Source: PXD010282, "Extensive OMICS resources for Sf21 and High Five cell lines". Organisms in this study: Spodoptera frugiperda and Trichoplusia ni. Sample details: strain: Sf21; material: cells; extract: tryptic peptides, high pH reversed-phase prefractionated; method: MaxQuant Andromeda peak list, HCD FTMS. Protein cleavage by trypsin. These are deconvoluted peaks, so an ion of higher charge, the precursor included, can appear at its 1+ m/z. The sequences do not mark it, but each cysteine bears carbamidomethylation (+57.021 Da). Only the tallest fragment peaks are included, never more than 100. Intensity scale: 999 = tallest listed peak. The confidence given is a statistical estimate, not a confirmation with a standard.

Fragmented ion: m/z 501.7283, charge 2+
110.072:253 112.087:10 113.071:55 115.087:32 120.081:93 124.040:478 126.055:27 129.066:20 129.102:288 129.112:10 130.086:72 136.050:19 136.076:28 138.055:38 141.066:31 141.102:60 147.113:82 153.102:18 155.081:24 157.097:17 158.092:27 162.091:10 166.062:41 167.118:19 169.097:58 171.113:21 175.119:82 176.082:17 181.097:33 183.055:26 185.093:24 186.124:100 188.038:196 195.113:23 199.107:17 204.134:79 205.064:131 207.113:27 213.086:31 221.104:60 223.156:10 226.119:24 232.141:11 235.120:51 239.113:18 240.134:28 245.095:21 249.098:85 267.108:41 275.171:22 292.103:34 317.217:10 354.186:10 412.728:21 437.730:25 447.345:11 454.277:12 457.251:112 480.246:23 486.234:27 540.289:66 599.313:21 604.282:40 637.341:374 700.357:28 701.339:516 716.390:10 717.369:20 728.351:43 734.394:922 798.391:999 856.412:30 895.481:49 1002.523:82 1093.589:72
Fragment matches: 112.09 -> immonium R-NH3, 129.11 -> immonium R, 141.07 -> b2-CH4SO, 158.09 -> y1-NH3, 175.12 -> y1, 205.06 -> b2, 226.12 -> int GPA, 232.14 -> y2, 457.25 -> y5, 540.29 -> y6-CH4SO, 604.28 -> y6, 637.34 -> y7-CH4SO, 701.34 -> y7, 734.39 -> y8-CH4SO, 798.39 -> y8
Call: GM[+15.9949]PPM[+15.9949]GPAGR (confident, 99%)
Modifications: oxidation on M2 and oxidation on M5; Chemical formula: C40H67N13O13S2; Mass error: -0.2 ppm; Intensity explained: 51%; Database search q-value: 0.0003; Order not shown by the fragments: G1-M2, G6-A8